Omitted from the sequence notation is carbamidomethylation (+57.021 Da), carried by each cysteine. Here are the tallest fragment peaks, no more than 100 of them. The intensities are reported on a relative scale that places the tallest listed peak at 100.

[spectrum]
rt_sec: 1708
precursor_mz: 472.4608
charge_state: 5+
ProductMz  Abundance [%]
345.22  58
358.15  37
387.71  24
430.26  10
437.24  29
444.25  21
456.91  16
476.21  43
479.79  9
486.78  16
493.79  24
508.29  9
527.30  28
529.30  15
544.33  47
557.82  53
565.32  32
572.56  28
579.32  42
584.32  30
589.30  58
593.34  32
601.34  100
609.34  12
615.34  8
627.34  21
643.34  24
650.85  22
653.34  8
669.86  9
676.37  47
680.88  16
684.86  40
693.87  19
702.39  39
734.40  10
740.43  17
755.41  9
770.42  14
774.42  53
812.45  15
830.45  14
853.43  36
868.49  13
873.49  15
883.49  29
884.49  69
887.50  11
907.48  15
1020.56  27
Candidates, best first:
  ALRLSGGDHIHAGTVVGKLEGDR | good
Modified residues: none
Intensity explained: 40%
Cleavages seen: 10 of 22
Protein match: Ribulose bisphosphate carboxylase large chain (rbcL, O03042)
Residues: 317-339
Measured neutral mass: 2357.268 Da
Residues whose order the peaks leave open: A1-D8, A12-G13, G17-K18, E20-R23
Fragment assignments: {"387.71": "y7++", "437.24": "y8++", "476.21": "y4", "486.78": "y9++", "579.32": "b11++", "589.30": "y5", "601.34": "y12++", "643.34": "b13++", "669.86": "y13++", "684.86": "b14-H2O++", "693.87": "b14++", "734.40": "b15-H2O++", "770.42": "b8", "774.42": "y7", "812.45": "b17-H2O++", "873.49": "y8", "907.48": "b9", "1020.56": "b10"}

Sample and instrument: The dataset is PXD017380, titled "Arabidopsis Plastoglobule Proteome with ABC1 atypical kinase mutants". This one is from Arabidopsis thaliana. enzyme=trypsin. Spectra were acquired on Q Exactive.